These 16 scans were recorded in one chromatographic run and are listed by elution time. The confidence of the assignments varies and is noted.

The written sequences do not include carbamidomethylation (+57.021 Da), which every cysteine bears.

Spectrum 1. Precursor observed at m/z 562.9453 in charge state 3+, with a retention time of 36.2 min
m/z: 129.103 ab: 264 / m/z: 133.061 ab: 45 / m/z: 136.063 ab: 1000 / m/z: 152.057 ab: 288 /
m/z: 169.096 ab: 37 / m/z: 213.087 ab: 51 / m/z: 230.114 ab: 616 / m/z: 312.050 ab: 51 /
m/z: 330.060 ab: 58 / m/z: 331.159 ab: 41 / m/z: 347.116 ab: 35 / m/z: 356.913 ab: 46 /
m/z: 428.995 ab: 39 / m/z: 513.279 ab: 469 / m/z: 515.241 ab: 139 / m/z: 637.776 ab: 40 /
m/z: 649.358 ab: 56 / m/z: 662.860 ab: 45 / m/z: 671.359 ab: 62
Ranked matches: not identified
Precursor neutral mass: 1685.814 Da

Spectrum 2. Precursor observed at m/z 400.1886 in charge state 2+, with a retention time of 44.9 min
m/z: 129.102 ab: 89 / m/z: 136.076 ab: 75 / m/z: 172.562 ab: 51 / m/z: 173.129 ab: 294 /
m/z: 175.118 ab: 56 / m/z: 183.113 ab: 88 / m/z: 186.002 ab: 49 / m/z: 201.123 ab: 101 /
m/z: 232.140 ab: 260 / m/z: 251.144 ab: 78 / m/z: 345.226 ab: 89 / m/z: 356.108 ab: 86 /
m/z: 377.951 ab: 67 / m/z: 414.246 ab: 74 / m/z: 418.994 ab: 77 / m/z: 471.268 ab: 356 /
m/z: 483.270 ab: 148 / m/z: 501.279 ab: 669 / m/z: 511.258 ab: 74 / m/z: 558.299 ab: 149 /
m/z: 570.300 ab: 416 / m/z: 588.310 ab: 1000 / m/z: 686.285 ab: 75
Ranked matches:
#1 LSSS(ph)LGR	low, 60%
#2 LSS(ph)SLGR	very low, 15%
#3 ISS(ph)SLGR	very low, 15%
Precursor neutral mass: 798.363 Da
Annotation for the leading candidate: 173.129 [a(2)+], 175.118 [y(1)+], 183.113 [b(2)-H2O+], 201.123 [b(2)+], 232.140 [y(2)+], 251.144 [y(5)-H3PO4++], 345.226 [y(3)+], 414.246 [y(4)-H3PO4+], 501.279 [y(5)-H3PO4+], 588.310 [y(6)-H3PO4+], 686.285 [y(6)+]

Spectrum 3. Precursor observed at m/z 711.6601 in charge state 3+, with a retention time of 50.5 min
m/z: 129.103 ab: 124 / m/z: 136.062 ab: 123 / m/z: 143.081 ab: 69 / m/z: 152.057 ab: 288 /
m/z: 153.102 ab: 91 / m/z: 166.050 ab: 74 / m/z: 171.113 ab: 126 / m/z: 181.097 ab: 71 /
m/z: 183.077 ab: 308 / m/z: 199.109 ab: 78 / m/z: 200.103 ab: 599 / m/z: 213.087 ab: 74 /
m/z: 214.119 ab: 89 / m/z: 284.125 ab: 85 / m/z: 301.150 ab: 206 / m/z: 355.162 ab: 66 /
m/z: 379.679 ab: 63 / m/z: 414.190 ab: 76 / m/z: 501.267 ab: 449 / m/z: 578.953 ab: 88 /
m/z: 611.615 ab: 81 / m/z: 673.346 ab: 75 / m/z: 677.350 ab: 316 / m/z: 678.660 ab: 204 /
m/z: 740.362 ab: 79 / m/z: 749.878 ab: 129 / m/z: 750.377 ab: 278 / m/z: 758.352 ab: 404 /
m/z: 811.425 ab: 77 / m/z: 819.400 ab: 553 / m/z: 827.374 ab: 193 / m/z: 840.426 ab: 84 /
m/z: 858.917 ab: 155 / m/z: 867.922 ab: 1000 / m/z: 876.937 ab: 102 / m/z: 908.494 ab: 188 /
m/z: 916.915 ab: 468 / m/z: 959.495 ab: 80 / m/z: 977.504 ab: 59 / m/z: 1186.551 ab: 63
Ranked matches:
#1 AQTPPGPSLSGSKS(ph)PCPQEK	fairly high, 85%
Matched intensity: 65%
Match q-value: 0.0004
Precursor neutral mass: 2131.958 Da
Annotation: 129.103 [y(1)-H2O+], 171.113 [internal-TP-CO], 181.097 [internal-TP-H2O], 183.077 [b(2)-NH3+], 199.109 [internal-TP], 200.103 [b(2)+], 284.125 [b(3)-NH3+], 301.150 [b(3)+], 355.162 [internal-PQE], 379.679 [y(6)++], 414.190 [y(7)-H3PO4++], 501.267 [y(4)+], 611.615 [y(17)+++], 758.352 [y(6)+], 819.400 [y(16)-H3PO4++], 827.374 [y(7)-H3PO4+], 867.922 [y(17)-H3PO4++], 916.915 [y(17)++], 1186.551 [y(11)-H3PO4+]

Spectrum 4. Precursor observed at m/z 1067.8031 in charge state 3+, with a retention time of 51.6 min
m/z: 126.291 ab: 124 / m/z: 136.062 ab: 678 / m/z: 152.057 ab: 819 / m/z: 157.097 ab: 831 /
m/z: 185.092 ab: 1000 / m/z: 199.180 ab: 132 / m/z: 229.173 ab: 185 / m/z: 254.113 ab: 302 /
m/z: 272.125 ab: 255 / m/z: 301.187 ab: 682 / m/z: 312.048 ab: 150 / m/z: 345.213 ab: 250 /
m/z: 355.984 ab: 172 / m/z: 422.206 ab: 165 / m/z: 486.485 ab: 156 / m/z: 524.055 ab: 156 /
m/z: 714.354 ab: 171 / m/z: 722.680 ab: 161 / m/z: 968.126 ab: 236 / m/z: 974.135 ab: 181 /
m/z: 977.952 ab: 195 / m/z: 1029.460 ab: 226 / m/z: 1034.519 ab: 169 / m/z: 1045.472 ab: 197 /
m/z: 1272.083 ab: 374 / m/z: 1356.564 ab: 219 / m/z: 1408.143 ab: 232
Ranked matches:
#1 SPSPSSPAAVNHHSSSDISPVSNESTSSS(ph)PGK	very low, 30%
#2 SPSPSSPAAVNHHSSSDISPVSNES(ph)TSSSPGK	very low, 5%
#3 SPSPSSPAAVNHHSSSDISPVSNESTS(ph)SSPGK	very low, 5%
#4 SPSPSSPAAVNHHSSSDISPVSNESTSS(ph)SPGK	very low, 5%
These differ only in where the modification sits.
Precursor neutral mass: 3200.387 Da
Annotation for the leading candidate: 157.097 [a(2)+], 185.092 [b(2)+], 254.113 [b(3)-H2O+], 272.125 [b(3)+], 301.187 [y(3)+], 1272.083 [b(26)-NH3++], 1356.564 [y(13)+]

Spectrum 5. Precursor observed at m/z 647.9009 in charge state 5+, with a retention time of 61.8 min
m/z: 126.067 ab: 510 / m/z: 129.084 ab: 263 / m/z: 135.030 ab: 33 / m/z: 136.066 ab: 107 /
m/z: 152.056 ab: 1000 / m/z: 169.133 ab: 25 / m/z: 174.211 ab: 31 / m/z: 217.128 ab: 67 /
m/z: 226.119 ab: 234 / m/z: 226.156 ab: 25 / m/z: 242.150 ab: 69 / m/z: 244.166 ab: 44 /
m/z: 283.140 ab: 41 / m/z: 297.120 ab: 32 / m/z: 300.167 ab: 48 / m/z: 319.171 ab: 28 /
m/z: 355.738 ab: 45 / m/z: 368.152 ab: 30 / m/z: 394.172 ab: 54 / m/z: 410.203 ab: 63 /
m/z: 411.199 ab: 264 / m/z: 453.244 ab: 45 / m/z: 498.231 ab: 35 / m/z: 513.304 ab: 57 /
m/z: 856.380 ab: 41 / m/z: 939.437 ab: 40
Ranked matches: unknown
Precursor neutral mass: 3234.468 Da

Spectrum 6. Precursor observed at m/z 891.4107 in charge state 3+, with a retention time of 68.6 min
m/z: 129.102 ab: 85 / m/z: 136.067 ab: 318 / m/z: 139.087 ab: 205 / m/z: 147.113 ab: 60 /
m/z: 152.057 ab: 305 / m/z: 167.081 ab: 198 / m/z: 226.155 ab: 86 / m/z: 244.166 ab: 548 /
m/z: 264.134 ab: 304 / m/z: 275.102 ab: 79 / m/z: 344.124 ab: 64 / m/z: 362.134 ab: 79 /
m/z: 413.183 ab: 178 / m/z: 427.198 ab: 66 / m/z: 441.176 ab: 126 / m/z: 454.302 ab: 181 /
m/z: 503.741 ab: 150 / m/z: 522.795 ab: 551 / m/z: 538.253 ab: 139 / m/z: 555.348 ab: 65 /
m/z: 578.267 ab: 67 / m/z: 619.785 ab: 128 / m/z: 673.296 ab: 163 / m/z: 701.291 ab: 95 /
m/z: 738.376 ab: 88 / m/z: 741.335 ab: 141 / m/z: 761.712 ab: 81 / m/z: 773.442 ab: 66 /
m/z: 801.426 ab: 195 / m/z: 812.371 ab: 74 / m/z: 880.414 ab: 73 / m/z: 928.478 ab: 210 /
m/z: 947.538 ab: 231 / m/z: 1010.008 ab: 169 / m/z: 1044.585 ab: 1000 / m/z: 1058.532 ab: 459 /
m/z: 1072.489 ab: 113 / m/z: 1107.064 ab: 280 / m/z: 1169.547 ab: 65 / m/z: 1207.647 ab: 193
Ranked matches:
#1 EYS(ph)PPYAPSHQQYPPSHATPLPK	high, 98%
Matched intensity: 60%
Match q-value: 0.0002
Precursor neutral mass: 2671.210 Da
Annotation: 129.102 [y(1)-H2O+], 147.113 [y(1)+], 226.155 [y(2)-H2O+], 244.166 [y(2)+], 275.102 [b(2)-H2O+], 362.134 [b(3)-H3PO4+], 454.302 [y(4)+], 522.795 [y(10)++], 555.348 [y(5)+], 578.267 [internal-PSHQQ], 738.376 [y(20)+++], 741.335 [internal-PSHQQY], 928.478 [y(17)++], 947.538 [y(9)+], 1010.008 [y(18)++], 1044.585 [y(10)+], 1058.532 [y(19)++], 1107.064 [y(20)++], 1207.647 [y(11)+]

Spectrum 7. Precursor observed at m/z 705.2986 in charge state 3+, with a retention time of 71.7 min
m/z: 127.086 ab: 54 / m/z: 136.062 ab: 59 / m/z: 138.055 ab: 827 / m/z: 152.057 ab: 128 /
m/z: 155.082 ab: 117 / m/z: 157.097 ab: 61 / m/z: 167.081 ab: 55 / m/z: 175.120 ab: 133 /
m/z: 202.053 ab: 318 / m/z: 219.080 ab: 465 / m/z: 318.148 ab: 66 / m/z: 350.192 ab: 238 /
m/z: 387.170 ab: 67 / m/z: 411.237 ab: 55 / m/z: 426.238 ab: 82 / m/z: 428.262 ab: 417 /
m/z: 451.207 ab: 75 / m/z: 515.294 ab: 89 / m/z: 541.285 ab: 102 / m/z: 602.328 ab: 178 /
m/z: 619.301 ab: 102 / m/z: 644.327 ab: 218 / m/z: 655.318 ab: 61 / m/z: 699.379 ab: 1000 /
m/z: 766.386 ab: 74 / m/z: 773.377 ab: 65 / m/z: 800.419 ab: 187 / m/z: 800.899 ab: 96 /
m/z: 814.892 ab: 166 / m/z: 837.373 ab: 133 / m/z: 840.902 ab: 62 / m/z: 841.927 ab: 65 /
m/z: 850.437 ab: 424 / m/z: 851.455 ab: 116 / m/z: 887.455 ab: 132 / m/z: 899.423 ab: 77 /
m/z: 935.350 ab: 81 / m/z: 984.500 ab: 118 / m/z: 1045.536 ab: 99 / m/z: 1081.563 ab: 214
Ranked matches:
#1 AM(ox)VS(ph)PFHS(ph)PPSTPSSPGVR	high, 99%
Matched intensity: 56%
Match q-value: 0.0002
Precursor neutral mass: 2112.874 Da
Annotation: 155.082 [b(2)-CH4SO+], 157.097 [internal-GV], 175.120 [y(1)+], 219.080 [b(2)+], 318.148 [b(3)+], 350.192 [y(7)++], 387.170 [b(4)-H3PO4+], 411.237 [y(4)-NH3+], 428.262 [y(4)+], 515.294 [y(5)+], 541.285 [y(11)++], 602.328 [y(6)+], 644.327 [y(13)-H3PO4++], 699.379 [y(7)+], 766.386 [y(15)-H3PO4++], 800.419 [y(8)+], 887.455 [y(9)+], 899.423 [y(17)-H3PO4++], 935.350 [b(8)-H3PO4+], 1081.563 [y(11)+]

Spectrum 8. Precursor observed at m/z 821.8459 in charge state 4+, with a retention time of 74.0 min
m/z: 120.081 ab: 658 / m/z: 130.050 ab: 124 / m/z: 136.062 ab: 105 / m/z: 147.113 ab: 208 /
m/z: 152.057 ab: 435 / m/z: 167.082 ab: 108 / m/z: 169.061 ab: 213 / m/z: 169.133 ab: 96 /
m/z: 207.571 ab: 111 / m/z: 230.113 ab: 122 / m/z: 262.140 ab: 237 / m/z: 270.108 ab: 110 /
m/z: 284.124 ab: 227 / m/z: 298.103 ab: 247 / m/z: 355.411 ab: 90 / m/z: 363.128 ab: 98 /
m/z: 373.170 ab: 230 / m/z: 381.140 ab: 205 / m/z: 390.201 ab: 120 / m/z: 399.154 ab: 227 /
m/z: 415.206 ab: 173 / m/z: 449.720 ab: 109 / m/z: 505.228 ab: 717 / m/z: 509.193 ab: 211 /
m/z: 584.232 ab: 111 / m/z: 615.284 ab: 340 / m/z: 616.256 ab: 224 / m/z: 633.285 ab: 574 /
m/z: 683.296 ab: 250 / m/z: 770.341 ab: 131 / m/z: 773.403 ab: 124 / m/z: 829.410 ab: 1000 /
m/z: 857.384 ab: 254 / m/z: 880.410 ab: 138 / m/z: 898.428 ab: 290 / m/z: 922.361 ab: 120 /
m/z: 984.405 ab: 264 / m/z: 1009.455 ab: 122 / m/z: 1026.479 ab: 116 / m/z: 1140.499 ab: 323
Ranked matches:
#1 EGETQGVAFEHESPADFQNSQS(ph)PVQDQDK	fairly high, 90%
Matched intensity: 67%
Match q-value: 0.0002
Precursor neutral mass: 3283.354 Da
Annotation: 120.081 [imm(F)], 147.113 [y(1)+], 169.061 [b(2)-H2O+], 230.113 [internal-TQ], 262.140 [y(2)+], 284.124 [internal-PAD], 298.103 [b(3)-H2O+], 373.170 [y(3)-NH3+], 390.201 [y(3)+], 399.154 [b(4)-H2O+], 415.206 [y(7)++], 449.720 [y(8)-H3PO4++], 505.228 [y(4)+], 584.232 [b(6)-H2O+], 615.284 [y(5)-H2O+], 616.256 [y(5)-NH3+], 633.285 [y(5)+], 683.296 [b(7)-H2O+], 829.410 [y(7)+], 898.428 [y(8)-H3PO4+], 1026.479 [y(9)-H3PO4+]

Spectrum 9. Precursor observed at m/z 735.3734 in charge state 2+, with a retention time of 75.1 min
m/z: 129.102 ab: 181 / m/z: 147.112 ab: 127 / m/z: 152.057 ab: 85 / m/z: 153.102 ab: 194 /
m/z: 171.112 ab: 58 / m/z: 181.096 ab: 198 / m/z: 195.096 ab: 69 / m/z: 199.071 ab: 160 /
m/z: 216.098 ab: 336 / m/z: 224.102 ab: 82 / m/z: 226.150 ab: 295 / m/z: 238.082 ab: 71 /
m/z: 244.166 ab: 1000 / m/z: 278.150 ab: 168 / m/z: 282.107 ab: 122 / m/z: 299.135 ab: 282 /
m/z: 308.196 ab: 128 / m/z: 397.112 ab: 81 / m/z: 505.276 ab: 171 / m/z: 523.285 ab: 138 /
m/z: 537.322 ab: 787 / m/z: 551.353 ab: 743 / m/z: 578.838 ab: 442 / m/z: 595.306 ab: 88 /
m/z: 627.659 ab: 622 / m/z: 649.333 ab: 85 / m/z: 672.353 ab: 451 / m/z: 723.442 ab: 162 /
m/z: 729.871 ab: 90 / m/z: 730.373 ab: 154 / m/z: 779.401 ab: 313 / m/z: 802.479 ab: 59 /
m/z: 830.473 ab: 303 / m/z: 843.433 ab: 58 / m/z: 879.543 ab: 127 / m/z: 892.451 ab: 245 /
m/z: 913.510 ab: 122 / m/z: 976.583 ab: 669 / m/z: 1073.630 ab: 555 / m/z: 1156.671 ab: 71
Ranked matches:
#1 SQT(ph)PPGVATPPIPK	high, 99%
Matched intensity: 60%
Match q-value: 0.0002
Precursor neutral mass: 1468.732 Da
Annotation: 129.102 [y(1)-H2O+], 147.112 [y(1)+], 171.112 [internal-VA], 199.071 [b(2)-NH3+], 216.098 [b(2)+], 244.166 [y(2)+], 299.135 [b(3)-H3PO4+], 308.196 [internal-PPI], 397.112 [b(3)+], 523.285 [internal-PPGVAT], 537.322 [y(11)++], 551.353 [y(5)+], 578.838 [y(12)-H3PO4++], 649.333 [b(7)-H3PO4+], 723.442 [y(7)+], 976.583 [y(10)+], 1073.630 [y(11)+], 1156.671 [y(12)-H3PO4+]

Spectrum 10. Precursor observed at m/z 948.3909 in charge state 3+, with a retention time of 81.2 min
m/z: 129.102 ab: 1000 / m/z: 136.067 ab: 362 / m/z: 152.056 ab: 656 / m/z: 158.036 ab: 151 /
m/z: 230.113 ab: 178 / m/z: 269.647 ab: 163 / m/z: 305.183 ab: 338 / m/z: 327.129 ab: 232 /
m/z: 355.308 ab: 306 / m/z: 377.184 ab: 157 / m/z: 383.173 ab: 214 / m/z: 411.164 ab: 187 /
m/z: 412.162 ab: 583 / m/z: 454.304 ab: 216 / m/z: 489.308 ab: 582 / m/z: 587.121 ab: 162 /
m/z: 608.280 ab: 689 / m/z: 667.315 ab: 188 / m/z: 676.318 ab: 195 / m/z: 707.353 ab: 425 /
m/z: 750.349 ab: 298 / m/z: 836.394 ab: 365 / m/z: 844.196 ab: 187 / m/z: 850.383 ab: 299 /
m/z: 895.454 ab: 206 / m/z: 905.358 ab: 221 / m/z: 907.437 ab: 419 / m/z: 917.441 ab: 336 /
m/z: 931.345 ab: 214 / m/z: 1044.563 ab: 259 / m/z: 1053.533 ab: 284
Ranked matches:
#1 (pyro)-QYHPVVEATQNTESNS(ph)NMDCGLTGK	very low, 35%
#2 (pyro)-QYHPVVEATQNTES(ph)NSNMDCGLTGK	very low, 30%
#3 (pyro)-QYHPVVEAT(ph)QNTESNSNMDCGLTGK	very low, 15%
#4 (pyro)-QYHPVVEATQNT(ph)ESNSNMDCGLTGK	very low, 10%
These differ only in where the modification sits.
Precursor neutral mass: 2842.151 Da
Annotation for the leading candidate: 129.102 [y(1)-H2O+], 305.183 [y(3)+], 412.162 [b(3)+], 608.280 [b(5)+], 667.315 [b(12)-H2O++], 676.318 [b(12)++], 707.353 [b(6)+], 750.349 [y(7)+], 836.394 [b(7)+], 907.437 [b(8)+]

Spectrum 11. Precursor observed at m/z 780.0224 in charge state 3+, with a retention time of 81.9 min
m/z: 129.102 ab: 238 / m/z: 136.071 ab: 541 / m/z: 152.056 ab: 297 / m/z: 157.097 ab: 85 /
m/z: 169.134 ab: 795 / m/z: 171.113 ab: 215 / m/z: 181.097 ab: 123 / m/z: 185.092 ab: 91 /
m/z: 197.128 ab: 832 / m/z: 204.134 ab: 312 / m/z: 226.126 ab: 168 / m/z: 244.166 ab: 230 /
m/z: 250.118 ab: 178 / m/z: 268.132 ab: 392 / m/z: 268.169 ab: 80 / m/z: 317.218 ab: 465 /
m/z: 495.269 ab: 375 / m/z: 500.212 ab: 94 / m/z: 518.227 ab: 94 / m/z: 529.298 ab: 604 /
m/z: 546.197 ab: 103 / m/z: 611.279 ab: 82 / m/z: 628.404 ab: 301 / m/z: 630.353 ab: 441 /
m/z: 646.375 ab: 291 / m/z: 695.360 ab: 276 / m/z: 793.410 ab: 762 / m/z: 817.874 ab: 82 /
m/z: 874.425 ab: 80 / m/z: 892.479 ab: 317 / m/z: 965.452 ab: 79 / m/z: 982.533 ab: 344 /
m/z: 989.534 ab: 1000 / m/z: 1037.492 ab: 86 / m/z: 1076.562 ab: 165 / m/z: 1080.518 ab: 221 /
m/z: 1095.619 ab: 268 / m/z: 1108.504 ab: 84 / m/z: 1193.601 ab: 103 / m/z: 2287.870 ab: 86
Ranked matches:
#1 YSPTSPTYS(ph)PTSPVYTPTSPK	very low, 35%
#2 YSPTS(ph)PTYSPTSPVYTPTSPK	very low, 20%
#3 YS(ph)PTSPTYSPTSPVYTPTSPK	very low, 15%
#4 YSPTSPTY(ph)SPTSPVYTPTSPK	very low, 10%
These differ only in where the modification sits.
Precursor neutral mass: 2337.045 Da
Annotation for the leading candidate: 129.102 [y(1)-H2O+], 157.097 [y(3)-H2O++], 244.166 [y(2)+], 495.269 [y(9)++], 518.227 [b(5)-H2O+], 529.298 [y(5)+], 630.353 [y(6)+], 793.410 [y(7)+], 892.479 [y(8)+], 989.534 [y(9)+], 1076.562 [y(10)+]

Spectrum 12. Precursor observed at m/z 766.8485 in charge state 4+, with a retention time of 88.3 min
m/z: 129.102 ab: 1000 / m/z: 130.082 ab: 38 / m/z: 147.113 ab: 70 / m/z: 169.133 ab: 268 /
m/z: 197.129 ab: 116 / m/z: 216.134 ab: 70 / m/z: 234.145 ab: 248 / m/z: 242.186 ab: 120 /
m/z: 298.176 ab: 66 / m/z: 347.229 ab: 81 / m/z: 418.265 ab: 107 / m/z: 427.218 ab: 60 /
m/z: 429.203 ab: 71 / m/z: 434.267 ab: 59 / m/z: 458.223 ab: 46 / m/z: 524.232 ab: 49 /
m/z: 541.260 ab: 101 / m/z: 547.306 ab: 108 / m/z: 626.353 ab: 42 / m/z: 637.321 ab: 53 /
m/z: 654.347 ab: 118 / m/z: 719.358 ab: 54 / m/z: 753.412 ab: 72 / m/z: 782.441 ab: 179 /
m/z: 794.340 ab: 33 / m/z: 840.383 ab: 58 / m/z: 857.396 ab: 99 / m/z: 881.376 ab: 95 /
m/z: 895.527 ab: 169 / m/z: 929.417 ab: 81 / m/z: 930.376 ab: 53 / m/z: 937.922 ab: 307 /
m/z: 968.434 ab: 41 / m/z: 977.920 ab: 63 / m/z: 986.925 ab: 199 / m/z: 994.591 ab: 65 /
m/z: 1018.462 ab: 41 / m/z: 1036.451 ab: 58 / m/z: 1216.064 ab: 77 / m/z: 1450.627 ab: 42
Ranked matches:
#1 IKPVTENLVLS(ph)SHTGFCQS(ph)SGDEALSK	very low, 15%
#2 IKPVTENLVLSS(ph)HTGFCQS(ph)SGDEALSK	very low, 15%
#3 IKPVTENLVLS(ph)SHTGFCQSS(ph)GDEALSK	very low, 10%
#4 IKPVTENLVLSSHTGFCQS(ph)S(ph)GDEALSK	very low, 10%
These differ only in where the modification sits.
Precursor neutral mass: 3063.365 Da
Annotation for the leading candidate: 129.102 [y(1)-H2O+], 147.113 [y(1)+], 216.134 [y(2)-H2O+], 234.145 [y(2)+], 242.186 [b(2)+], 298.176 [internal-PVT], 347.229 [y(3)+], 418.265 [y(4)+], 427.218 [internal-PVTE], 458.223 [internal-TENL], 541.260 [internal-PVTEN], 547.306 [y(5)+], 654.347 [internal-PVTENL], 719.358 [y(7)+], 782.441 [b(7)+], 895.527 [b(8)+], 994.591 [b(9)+], 1036.451 [y(19)-H3PO4++], 1450.627 [b(26)-H2O++]

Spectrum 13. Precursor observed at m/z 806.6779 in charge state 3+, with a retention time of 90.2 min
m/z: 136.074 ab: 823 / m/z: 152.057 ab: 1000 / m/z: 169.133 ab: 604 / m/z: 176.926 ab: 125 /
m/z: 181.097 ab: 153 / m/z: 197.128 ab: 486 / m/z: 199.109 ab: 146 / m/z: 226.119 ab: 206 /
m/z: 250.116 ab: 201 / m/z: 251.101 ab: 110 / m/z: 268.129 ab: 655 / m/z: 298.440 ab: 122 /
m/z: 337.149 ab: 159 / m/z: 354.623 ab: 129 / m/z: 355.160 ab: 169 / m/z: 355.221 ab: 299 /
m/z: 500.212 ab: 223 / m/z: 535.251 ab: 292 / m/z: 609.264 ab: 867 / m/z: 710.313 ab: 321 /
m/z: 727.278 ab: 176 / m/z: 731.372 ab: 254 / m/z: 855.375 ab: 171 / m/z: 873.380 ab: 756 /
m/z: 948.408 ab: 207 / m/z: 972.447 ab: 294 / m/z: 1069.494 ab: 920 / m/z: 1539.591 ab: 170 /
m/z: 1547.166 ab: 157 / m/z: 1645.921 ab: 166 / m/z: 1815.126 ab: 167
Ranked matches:
#1 YSPTSPTYS(ph)PTSPVYTPTS(ph)PK	very low, 30%
#2 YSPTS(ph)PTYSPTSPVYTPTS(ph)PK	very low, 20%
#3 YSPTSPTYSPTS(ph)PVYTPTS(ph)PK	very low, 10%
#4 YSPTSPTY(ph)SPTSPVYTPTS(ph)PK	very low, 5%
These differ only in where the modification sits.
Precursor neutral mass: 2417.012 Da
Annotation for the leading candidate: 136.074 [imm(Y)], 169.133 [internal-PV-CO], 181.097 [internal-PT-H2O], 197.128 [internal-PV], 199.109 [internal-PT], 251.101 [b(2)+], 535.251 [y(9)++], 609.264 [y(5)+], 710.313 [y(6)+], 873.380 [y(7)+], 972.447 [y(8)+], 1069.494 [y(9)+]

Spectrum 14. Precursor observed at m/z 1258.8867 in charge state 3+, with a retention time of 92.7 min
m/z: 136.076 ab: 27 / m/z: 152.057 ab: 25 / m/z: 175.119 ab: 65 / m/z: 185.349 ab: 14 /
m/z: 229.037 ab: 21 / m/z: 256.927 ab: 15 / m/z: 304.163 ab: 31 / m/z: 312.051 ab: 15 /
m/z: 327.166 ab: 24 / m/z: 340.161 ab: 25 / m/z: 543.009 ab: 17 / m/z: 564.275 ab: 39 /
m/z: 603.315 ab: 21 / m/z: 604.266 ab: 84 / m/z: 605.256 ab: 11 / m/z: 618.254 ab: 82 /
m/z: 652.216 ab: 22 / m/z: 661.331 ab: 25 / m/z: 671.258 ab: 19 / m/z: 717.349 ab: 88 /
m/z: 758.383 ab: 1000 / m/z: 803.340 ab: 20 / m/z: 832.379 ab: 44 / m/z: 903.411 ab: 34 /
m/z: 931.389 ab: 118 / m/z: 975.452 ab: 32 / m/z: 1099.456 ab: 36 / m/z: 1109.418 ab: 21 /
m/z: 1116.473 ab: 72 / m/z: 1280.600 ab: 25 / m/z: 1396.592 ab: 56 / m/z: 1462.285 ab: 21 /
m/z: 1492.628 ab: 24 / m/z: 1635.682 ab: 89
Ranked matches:
#1 GQPGNAYDGAGQPSAAYLSMSQGAVANANST(ph)PPPYER	low, 55%
#2 GQPGNAYDGAGQPSAAYLSMSQGAVANANS(ph)TPPPYER	very low, 35%
These differ only in where the modification sits.
Precursor neutral mass: 3773.638 Da
Annotation for the leading candidate: 136.076 [imm(Y)], 175.119 [y(1)+], 304.163 [y(2)+], 327.166 [internal-PSAA], 340.161 [b(4)+], 564.275 [y(4)+], 603.315 [internal-PSAAYL], 618.254 [internal-PGNAYD], 661.331 [y(5)+], 758.383 [y(6)+], 803.340 [b(8)+], 931.389 [b(10)+], 1099.456 [b(12)-NH3+], 1116.473 [b(12)+], 1396.592 [y(12)+]

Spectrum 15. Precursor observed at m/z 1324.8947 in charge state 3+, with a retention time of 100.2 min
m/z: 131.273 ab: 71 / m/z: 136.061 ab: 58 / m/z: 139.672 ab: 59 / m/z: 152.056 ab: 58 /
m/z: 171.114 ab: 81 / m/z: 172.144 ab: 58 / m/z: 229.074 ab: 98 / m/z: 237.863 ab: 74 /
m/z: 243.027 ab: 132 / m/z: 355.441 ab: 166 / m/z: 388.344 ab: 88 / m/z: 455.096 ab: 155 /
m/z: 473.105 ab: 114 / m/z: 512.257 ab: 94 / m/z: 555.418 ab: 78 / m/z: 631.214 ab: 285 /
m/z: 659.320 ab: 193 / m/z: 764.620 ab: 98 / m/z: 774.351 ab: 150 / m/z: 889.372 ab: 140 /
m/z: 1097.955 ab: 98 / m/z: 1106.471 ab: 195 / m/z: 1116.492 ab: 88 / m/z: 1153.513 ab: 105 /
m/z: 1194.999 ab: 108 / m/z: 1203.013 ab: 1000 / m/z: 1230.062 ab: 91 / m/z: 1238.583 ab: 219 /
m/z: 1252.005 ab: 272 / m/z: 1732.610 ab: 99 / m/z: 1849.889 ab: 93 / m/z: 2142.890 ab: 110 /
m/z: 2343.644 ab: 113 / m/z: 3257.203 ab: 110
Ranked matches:
#1 AGPTLTDENGDDLGLPPS(ph)PGDTSYYQDQVDDFHEAR	low, 50%
Precursor neutral mass: 3971.662 Da
Annotation: 512.257 [y(4)+], 659.320 [y(5)+], 774.351 [y(6)+], 889.372 [y(7)+], 1106.471 [y(19)-H3PO4++], 1116.492 [y(9)+], 2142.890 [y(18)+]

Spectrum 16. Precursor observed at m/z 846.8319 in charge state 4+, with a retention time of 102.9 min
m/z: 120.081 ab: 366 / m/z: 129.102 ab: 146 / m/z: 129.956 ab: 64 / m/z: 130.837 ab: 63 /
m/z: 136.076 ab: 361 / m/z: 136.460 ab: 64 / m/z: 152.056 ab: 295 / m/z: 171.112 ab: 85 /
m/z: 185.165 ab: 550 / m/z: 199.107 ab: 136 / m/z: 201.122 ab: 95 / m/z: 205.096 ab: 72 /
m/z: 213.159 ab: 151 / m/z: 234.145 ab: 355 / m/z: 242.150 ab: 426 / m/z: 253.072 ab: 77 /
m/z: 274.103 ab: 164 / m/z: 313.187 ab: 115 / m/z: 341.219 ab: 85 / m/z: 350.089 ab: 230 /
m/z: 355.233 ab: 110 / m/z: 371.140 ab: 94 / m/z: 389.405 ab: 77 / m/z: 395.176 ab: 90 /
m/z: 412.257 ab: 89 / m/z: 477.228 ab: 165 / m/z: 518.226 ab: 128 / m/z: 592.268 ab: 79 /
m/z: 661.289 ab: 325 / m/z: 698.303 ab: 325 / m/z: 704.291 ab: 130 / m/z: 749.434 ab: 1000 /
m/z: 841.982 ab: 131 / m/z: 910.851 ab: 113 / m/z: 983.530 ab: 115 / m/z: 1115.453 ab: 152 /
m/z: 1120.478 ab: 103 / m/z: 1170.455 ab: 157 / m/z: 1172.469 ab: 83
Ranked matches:
#1 VLQAMGYPTGFDADIECMS(ph)SDEKS(ph)DNESK	very low, 30%
#2 VLQAMGYPT(ph)GFDADIECMSSDEKS(ph)DNESK	very low, 20%
#3 VLQAMGY(ph)PTGFDADIECMSSDEKS(ph)DNESK	very low, 15%
#4 VLQAMGYPTGFDADIECMS(ph)S(ph)DEKSDNESK	very low, 5%
These differ only in where the modification sits.
Precursor neutral mass: 3383.298 Da
Annotation for the leading candidate: 120.081 [imm(F)], 129.102 [y(1)-H2O+], 136.076 [imm(Y)], 185.165 [a(2)+], 213.159 [b(2)+], 234.145 [y(2)+], 313.187 [internal-LQA], 341.219 [b(3)+], 412.257 [b(4)+], 477.228 [y(4)+], 518.226 [internal-PTGFD], 661.289 [y(6)-H3PO4+], 910.851 [y(15)-H3PO4++], 1120.478 [y(10)-H3PO4+]

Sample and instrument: Taxonomy: Homo sapiens. Recorded for this sample: strain: Nalm-6; material: leukaemia cells isolated from co-culture; health: acute lymphoblastic leukaemia; medium: RPMI 1640 with 10% FBS; extract: phosphopeptides (TiO2 enrichment). Protease for the digest: trypsin. Instrument = Q Exactive.